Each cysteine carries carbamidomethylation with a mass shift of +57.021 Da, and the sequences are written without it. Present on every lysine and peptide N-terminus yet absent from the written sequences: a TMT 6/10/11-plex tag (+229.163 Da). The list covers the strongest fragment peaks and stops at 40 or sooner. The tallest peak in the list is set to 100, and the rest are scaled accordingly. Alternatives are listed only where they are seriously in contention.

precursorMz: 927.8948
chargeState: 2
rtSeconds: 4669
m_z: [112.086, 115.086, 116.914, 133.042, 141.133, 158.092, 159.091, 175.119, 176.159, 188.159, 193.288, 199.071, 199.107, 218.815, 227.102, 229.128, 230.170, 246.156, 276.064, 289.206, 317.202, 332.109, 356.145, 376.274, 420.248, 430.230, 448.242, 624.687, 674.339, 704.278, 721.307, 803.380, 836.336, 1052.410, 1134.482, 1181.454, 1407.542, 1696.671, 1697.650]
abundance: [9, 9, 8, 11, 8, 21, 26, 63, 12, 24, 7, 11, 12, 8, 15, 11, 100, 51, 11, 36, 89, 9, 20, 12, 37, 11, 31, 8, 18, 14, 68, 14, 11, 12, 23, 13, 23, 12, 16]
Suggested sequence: SMPEESEDCWEAR
Match probability: 99%
Alternatives: none
Calculated monoisotopic mass: 1853.7763 Da | Share of listed intensity explained: 85% | Backbone bonds with an ion: 8 of 12 | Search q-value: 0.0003 | Source protein: Coiled-coil domain-containing protein 102A (CCDC102A, Q96A19) | Protein positions: 206-218
Ions assigned:
112.09  immonium R-NH3
133.04  immonium C(cam)
158.09  y1-NH3
159.09  immonium W
175.12  y1
199.11  int. PE-CO
227.10  int. PE
229.13  y2-NH3
230.17  intact tag
246.16  y2
276.06  int. DC
289.21  a1
317.20  b1
332.11  int. SED
356.15  int. PEE
420.25  a2
430.23  b2-H2O
448.24  b2
674.34  b4
704.28  y11 2+
721.31  y5
803.38  b5
836.34  y6
1052.41  y8
1134.48  b8
1181.45  y9
1407.54  y11

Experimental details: The sample was sourced from Homo sapiens. The protease here was trypsin. Acquired on Q Exactive.